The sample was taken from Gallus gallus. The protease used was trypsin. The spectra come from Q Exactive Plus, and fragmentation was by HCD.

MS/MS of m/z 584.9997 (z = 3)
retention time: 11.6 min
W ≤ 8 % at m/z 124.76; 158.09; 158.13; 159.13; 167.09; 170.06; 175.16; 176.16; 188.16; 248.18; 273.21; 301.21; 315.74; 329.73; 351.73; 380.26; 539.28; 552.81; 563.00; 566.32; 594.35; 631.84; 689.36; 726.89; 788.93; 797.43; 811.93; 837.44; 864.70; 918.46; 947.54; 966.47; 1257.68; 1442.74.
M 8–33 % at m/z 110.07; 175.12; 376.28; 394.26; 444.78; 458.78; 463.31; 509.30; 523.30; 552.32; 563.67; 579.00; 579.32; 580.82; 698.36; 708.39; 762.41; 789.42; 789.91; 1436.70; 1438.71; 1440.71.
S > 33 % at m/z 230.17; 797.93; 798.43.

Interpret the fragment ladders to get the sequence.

Taking the precursor at m/z 584.9997 with its charge of 3+, we get a neutral mass of 1751.977 Da.

y-ion ladder, read starting at the C-terminus, from H2O plus a proton (19.018):
y1 376.28: +357.26 = K(+229.16)
y2 463.31: +87.03 = S
y3 594.35: +131.04 = M
y4 708.39: +114.04 = N
y5 837.44: +129.05 = E
y6 966.47: +129.03 = E
Last y -> MH+ (whole peptide): 786.51 = a gap, left open

Combined: {786.51}EENMSK(tmt). These steps give only the mass of each gap.

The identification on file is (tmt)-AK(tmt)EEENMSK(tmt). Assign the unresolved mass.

786.51: (tmt)-AK(tmt)E, 786.501 by calculation
Whole peptide: calculated 1751.970 Da, measured 1751.977.

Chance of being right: 99%
What each peak is:
230.17: intact tag
579.32: parent-NH3+++
463.31: y(2)
523.30: b(5)++
376.28: y(1)
579.00: parent-H2O+++
394.26: b(3)++
708.39: y(4)
458.78: b(4)++
594.35: y(3)
837.44: y(5)
966.47: y(6)
301.21: b(1)
726.89: y(8)++
329.73: b(2)++
273.21: a(1)
689.36: b(8)++